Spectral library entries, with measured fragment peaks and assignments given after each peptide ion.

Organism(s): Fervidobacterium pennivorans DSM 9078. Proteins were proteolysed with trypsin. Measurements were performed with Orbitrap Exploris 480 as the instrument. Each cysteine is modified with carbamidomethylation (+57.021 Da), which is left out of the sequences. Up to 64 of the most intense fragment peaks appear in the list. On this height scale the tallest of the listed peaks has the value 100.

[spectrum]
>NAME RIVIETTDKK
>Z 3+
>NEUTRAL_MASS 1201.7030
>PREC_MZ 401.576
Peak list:
[129.102,100] <y1-H2O>
[369.261,89] <b3>
[173.128,49]
[482.345,48] <b4>
[275.208,36] <y2>
[175.119,36]
[602.363,35]
[690.342,32]
[589.294,29]
[147.113,29] <y1>
[592.330,25] <y5>
[454.350,22] <a4>
[341.266,22] <a3>
[611.387,21] <b5>
[270.193,21] <b2>
[215.139,20]
[201.123,18]
[244.129,17]
[226.560,17]
[197.128,15]
[130.086,15] <y1-NH3>
[721.369,15] <y6>
[491.283,14] <y4>
[444.217,14]
[272.171,14]
[187.144,13]
[390.235,13] <y3>
[703.360,13] <y6-H2O>
[226.119,12]
[574.312,12]
[473.326,12]
[373.238,11]
[232.141,11]
[222.614,9]
[274.188,9]
[199.180,9]
[576.320,9]
[529.250,8]
[385.221,7]
[583.391,7] <a5>
[129.594,7] <y2-NH3++>
[120.081,7]
[474.263,7]
[143.081,7]
[213.085,6]
[288.118,6]
[705.348,6]
[257.196,6] <y2-H2O>
[204.134,6]
[561.286,6]
[687.361,5]
[573.301,5]
[142.122,5]
[185.091,5]
[136.075,5]
[157.108,5]
[559.243,5]
[229.120,5]
[704.354,5]
[231.095,5]
[225.122,5]
[577.303,5]
[590.288,5]
[223.109,5]
How sure: very strong, 99%

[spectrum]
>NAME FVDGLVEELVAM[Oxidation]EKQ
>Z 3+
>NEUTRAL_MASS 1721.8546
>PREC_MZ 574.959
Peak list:
[120.081,100] <immonium F>
[129.102,52]
[622.286,48] <y5>
[219.149,37] <a2>
[201.123,25] <VE-CO internal>
[721.353,25] <y6>
[240.135,24]
[286.139,22] <DGL internal>
[147.076,20] <y1>
[226.568,19]
[130.050,17] <y1-NH3>
[275.172,17] <y2>
[532.273,16] <b5>
[136.076,16]
[226.535,15]
[258.145,15] <y2-NH3>
[558.288,15] <y5-CH4SO>
[159.091,14]
[504.283,14] <a5>
[143.118,13] <GL-CO internal>
[551.250,12] <y4>
[229.118,12] <VE internal>
[247.144,12] <b2>
[385.208,11] <VDGL internal>
[171.113,11] <GL internal>
[348.122,11] <AM[Oxidation]E internal>
[889.429,11] <b8>
[404.215,11] <y3>
[657.355,10] <y6-CH4SO>
[963.461,9]
[147.113,9]
[185.165,9] <LV-CO internal>
[259.094,9] <EE internal>
[631.345,9] <b6>
[433.206,9]
[219.080,9] <AM[Oxidation] internal>
[760.389,8] <b7>
[643.289,8]
[233.165,8]
[215.139,8]
[157.133,7]
[834.437,7] <y7>
[405.180,7] <M[Oxidation]EK internal>
[487.255,7] <y4-CH4SO>
[277.085,7] <M[Oxidation]E internal>
[386.206,7] <y3-H2O>
[241.082,6] <EE-H2O internal>
[187.144,6]
[358.161,6] <VEE internal>
[920.534,6]
[130.086,6]
[419.193,6] <b4>
[270.181,5] <GLV internal>
[476.217,5] <AM[Oxidation]EK internal>
[514.256,5]
[661.325,5]
[199.107,5]
[706.428,5]
[138.055,5]
[175.119,5]
[1092.528,5] <y9>
[213.160,5] <LV internal>
[770.429,5]
[362.171,5] <b3>
How sure: very strong, 99%

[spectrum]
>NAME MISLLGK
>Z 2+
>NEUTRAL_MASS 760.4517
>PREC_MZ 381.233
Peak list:
[217.137,100] <a2>
[517.334,51] <y5>
[172.115,41]
[204.134,39] <y2>
[317.218,33] <y3>
[260.197,23]
[187.087,23]
[147.113,23] <y1>
[129.102,22] <y1-H2O>
[201.123,19] <IS internal>
[630.417,18] <y6>
[502.323,18]
[230.129,17]
[132.081,17]
[243.133,14]
[371.227,11] <SLLG internal>
[120.081,10]
[258.122,10]
[226.552,10]
[130.086,9] <y1-NH3>
[173.130,8]
[296.196,8] <ISL-H2O internal>
[314.207,8] <ISL internal>
[245.132,7] <b2>
[186.123,7] <y2-H2O>
[159.091,7]
[166.086,6]
[430.302,6] <y4>
[215.139,5]
[389.237,5]
[183.149,4]
[336.193,4]
[136.076,4]
[197.127,4]
[597.362,4]
[335.148,3]
[169.133,3]
[130.065,3]
[170.060,3]
[272.176,3]
[498.339,3]
[242.187,3]
[688.404,3]
[357.226,3]
[468.333,3]
[640.407,3]
[143.118,3]
[429.212,2]
[499.328,2] <y5-H2O>
[219.133,2]
[534.270,2]
[199.180,2]
[440.335,2]
[235.144,2]
[569.376,2]
[369.259,2]
[549.248,2]
[332.162,2] <b3>
[299.207,2] <y3-H2O>
[187.107,2] <y2-NH3>
[647.351,2]
[277.118,2]
[612.411,1] <y6-H2O>
[213.102,1]
How sure: very strong, 99%

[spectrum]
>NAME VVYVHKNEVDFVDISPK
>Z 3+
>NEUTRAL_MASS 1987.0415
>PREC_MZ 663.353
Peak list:
[216.098,100]
[1109.591,80]
[171.149,50] <a2>
[738.422,44]
[129.102,40] <y1-H2O>
[980.548,38]
[244.166,32] <y2>
[136.076,32] <immonium Y>
[147.113,31] <y1>
[737.419,30]
[851.507,29]
[120.081,28] <immonium F>
[181.061,27]
[199.144,22] <b2>
[968.581,19]
[199.071,17]
[217.097,16]
[920.472,16] <y8>
[345.139,15]
[1112.600,15]
[942.427,15]
[331.196,14] <y3>
[1108.590,14]
[130.086,14] <y1-NH3>
[850.506,14]
[764.395,13] <y13++>
[246.182,13]
[1091.576,13]
[820.405,13]
[201.125,12]
[979.549,12]
[895.461,11] <y15++>
[574.357,11]
[1220.619,10]
[186.087,10]
[226.553,10]
[444.281,10] <y4>
[559.312,10] <y5>
[805.445,10] <y7>
[173.129,9]
[259.092,9]
[1262.628,9] <y11>
[436.231,9]
[241.081,9]
[1084.591,9]
[795.362,8]
[400.199,8] <YVH internal>
[328.113,8]
[871.453,8]
[217.120,8]
[460.312,8]
[266.162,8]
[749.374,8]
[188.103,8]
[474.169,8]
[658.380,7] <y6>
[951.440,7]
[269.126,7]
[359.265,7]
[610.324,7]
[198.087,7]
[757.488,6]
[235.144,6]
[340.160,6]
How sure: very strong, 99%

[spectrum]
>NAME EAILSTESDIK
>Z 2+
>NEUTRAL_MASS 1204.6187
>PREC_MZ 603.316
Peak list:
[779.379,100] <y7>
[201.087,76] <b2>
[892.462,67] <y8>
[226.542,64]
[129.102,34] <y1-H2O>
[260.197,27] <y2>
[173.091,27] <a2>
[147.113,24] <y1>
[692.346,22] <y6>
[175.119,22]
[136.076,21]
[232.117,20]
[226.574,19]
[314.171,19] <b3>
[183.076,18] <b2-H2O>
[268.166,18]
[120.081,14]
[462.256,14] <y4>
[1005.554,14] <y9>
[520.187,13]
[296.160,11] <b3-H2O>
[201.123,11] <LS internal>
[633.271,11]
[155.082,9]
[566.231,9]
[199.180,9]
[591.297,9] <y5>
[130.086,8] <y1-NH3>
[300.117,7]
[789.360,7]
[761.371,7] <y7-H2O>
[502.175,7]
[360.215,6]
[359.411,6]
[350.661,6]
[280.349,6]
[368.571,6]
[227.986,6]
How sure: very strong, 99%